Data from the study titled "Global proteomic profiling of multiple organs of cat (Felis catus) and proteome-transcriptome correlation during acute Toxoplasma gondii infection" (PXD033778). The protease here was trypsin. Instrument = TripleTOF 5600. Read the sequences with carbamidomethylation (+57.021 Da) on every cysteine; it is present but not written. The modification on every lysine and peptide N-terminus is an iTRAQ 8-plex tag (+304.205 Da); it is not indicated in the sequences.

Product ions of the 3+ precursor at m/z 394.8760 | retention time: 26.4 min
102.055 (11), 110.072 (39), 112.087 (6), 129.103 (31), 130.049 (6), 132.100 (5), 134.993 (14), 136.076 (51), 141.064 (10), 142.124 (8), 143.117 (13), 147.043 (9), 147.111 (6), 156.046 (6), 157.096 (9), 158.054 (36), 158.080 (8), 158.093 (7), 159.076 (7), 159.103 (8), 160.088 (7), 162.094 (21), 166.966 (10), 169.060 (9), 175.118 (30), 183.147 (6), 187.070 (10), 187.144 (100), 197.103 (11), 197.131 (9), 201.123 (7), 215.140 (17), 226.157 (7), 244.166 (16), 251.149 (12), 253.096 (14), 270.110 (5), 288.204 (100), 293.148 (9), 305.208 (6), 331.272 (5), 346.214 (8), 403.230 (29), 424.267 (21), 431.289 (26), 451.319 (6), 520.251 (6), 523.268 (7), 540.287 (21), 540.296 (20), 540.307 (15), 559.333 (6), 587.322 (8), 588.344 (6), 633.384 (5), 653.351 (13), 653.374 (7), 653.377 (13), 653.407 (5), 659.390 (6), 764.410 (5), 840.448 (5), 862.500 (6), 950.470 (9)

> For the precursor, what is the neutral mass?
1181.606 Da, from (m/z − 1.00728) × 3.

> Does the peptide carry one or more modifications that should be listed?
Yes, list oxidation on M1.

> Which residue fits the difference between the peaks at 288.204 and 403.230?
The residue mass of aspartate (D) is 115.027, which matches the gap of 115.026.

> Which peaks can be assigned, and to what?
[(175.118, "y1 +R"), (288.204, "y2 +L"), (403.230, "y3 +D"), (559.333, "y4 +R"), (158.093, "y1-NH3"), (112.087, "imm. R-NH3")]

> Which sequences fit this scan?
M(ox)GDRDLR - high, 99%

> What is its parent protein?
Spen family transcriptional repressor (SPEN, A0ABI8ANQ0), residues 69 to 75.

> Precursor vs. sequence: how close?
Since the calculated m/z is 394.8783, the error works out to -5.7 ppm.